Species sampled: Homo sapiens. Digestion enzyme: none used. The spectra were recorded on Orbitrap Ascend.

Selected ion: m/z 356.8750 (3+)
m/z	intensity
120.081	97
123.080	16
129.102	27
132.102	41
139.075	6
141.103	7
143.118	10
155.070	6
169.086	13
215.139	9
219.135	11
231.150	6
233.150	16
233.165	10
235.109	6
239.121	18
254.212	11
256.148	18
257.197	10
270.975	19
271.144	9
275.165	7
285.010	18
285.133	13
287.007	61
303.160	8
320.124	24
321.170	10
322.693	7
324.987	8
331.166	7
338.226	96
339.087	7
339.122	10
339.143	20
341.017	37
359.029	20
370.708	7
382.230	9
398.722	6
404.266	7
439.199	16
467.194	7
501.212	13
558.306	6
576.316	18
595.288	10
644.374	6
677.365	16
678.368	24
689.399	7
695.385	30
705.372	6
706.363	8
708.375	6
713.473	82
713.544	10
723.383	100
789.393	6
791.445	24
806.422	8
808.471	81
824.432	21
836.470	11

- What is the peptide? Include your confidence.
  KKFGDFITL, probability 99%

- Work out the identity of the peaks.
  132.102 is y1 +L | 233.150 is y2 +T | 257.197 is b2 +KK | 129.102 is b2++ | 404.266 is b3 +F | 231.150 is b4++ +G | 576.316 is b5 +D | 723.383 is b6 +F | 836.470 is b7 +I | 215.139 is y2-H2O | 558.306 is b5-H2O | 705.372 is b6-H2O | 706.363 is b6-NH3 | 695.385 is a6 | 808.471 is a7 | 320.124 is internal FGD | 467.194 is internal FGDF | 120.081 is imm(F)